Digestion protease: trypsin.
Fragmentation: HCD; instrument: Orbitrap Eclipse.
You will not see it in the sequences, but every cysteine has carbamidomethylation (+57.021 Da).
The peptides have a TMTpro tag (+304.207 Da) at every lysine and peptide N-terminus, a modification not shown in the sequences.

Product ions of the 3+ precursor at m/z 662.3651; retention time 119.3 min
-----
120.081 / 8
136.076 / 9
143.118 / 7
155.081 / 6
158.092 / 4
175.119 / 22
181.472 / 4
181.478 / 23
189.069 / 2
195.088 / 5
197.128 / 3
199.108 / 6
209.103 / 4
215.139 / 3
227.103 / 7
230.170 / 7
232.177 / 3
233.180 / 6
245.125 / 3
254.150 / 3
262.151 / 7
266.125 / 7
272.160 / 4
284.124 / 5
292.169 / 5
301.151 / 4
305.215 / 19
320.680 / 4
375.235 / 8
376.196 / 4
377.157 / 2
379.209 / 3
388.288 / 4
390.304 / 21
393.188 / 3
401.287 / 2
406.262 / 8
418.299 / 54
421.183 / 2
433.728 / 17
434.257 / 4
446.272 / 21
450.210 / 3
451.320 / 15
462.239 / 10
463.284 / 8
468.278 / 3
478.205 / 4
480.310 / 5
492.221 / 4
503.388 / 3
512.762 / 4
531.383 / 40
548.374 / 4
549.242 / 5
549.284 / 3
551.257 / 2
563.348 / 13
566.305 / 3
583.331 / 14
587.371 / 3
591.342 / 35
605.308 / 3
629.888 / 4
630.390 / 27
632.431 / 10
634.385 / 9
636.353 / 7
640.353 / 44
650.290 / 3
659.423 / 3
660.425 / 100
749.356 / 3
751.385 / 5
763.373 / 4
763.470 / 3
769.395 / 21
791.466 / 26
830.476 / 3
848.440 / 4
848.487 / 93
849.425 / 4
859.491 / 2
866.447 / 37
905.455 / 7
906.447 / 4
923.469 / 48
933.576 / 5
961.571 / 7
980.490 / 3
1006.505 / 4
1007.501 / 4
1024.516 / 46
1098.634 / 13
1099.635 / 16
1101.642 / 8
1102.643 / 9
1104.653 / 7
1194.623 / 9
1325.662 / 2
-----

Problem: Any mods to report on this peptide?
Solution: No.

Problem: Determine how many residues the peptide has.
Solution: 16 amino acid residues.

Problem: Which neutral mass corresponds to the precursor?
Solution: 1984.073 Da = 3 × (m/z − 1.00728).

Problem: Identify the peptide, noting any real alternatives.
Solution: ILEMGITGPEGHALSR
Posterior probability: 99%

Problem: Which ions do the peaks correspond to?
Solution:
155.08: internal GP
158.09: y(1)-17
175.12: y(1)
189.07: internal MG
195.09: internal GH
197.13: internal IT-18
199.11: internal PE-28
209.10: internal HA
215.14: internal IT
227.10: internal PE
245.13: y(2)-17
254.15: internal GIT-18
262.15: y(2)
266.13: internal GHA
272.16: internal GIT
284.12: internal GPE
292.17: y(5)(2+)
305.22: intact tag
320.68: y(6)(2+)
375.24: y(3)
376.20: y(7)-18(2+)
379.21: internal GHAL
390.30: a(1)
418.30: b(1)
421.18: internal PEGH
433.73: y(8)(2+)
446.27: y(4)
462.24: y(9)(2+)
492.22: internal PEGHA
503.39: a(2)
512.76: y(10)(2+)
531.38: b(2)
566.31: y(5)-17
583.33: y(5)
605.31: internal PEGHAL
632.43: a(3)
640.35: y(6)
660.43: b(3)
751.39: y(7)-18
763.47: a(4)
769.40: y(7)
791.47: b(4)
830.48: b(5)-18
848.44: y(8)-18
848.49: b(5)
849.43: y(8)-17
866.45: y(8)
905.46: y(9)-18
906.45: y(9)-17
923.47: y(9)
933.58: a(6)
961.57: b(6)
1006.51: y(10)-18
1007.50: y(10)-18 13C
1024.52: y(10)
1194.62: y(12)
1325.66: y(13)

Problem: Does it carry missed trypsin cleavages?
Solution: None were missed.

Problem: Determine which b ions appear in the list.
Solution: b1, b2, b3, b4, b5 and b6.